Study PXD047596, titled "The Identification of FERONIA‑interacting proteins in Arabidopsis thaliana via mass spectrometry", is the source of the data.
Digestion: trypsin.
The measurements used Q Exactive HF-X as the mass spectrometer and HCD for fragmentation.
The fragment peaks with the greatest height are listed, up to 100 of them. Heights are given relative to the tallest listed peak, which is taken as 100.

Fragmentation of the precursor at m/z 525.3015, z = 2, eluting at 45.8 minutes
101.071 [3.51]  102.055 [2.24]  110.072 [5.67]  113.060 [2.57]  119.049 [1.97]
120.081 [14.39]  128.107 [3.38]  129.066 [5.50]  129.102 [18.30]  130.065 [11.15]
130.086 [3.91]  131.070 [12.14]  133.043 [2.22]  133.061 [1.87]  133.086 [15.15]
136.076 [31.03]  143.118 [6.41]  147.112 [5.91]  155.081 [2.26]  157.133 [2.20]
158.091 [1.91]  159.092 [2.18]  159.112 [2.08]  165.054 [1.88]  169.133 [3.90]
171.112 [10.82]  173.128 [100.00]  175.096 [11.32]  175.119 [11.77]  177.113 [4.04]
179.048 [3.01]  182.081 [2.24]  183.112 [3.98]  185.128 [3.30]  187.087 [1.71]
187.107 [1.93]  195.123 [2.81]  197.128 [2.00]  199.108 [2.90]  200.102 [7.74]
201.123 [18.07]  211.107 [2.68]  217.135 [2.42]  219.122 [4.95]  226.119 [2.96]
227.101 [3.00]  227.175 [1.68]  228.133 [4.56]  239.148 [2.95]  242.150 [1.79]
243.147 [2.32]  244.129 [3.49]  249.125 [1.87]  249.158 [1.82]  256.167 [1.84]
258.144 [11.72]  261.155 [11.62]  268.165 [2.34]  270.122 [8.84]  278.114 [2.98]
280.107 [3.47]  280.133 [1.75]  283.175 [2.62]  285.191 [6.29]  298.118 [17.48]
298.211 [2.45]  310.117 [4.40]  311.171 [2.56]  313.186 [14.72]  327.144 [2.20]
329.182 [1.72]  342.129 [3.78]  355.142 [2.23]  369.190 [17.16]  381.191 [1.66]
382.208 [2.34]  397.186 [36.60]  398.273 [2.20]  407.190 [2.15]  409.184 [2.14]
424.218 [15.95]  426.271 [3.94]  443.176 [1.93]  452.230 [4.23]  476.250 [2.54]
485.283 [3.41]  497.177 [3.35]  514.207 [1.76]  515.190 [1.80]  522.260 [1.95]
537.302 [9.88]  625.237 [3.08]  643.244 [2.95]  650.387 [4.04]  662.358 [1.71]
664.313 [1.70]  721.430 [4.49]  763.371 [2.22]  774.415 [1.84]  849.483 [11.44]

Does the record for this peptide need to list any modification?
No.

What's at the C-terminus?
Lysine [K].

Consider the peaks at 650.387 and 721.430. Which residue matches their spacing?
Gap: 71.043 | Match: alanine (A) | Residue mass: 71.037

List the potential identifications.
SLGAAIIYNK 0.99

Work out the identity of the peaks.
147.11 -> y1, 261.16 -> y2, 424.22 -> y3, 537.30 -> y4, 650.39 -> y5, 721.43 -> y6, 849.48 -> y8, 201.12 -> b2, 258.14 -> b3, 329.18 -> b4, 129.10 -> y1-H2O, 130.09 -> y1-NH3, 243.15 -> y2-H2O, 244.13 -> y2-NH3, 407.19 -> y3-NH3, 183.11 -> b2-H2O, 311.17 -> b4-H2O, 382.21 -> b5-H2O, 173.13 -> a2, 200.10 -> GAA internal, 242.15 -> LGA internal, 256.17 -> AAI internal, 298.21 -> AII internal, 313.19 -> LGAA internal, 136.08 -> immonium Y

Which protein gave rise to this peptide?
Probable aquaporin PIP2-5 (PIP2-5, Q9SV31), residues 231 to 240 (shared; other genes: 8).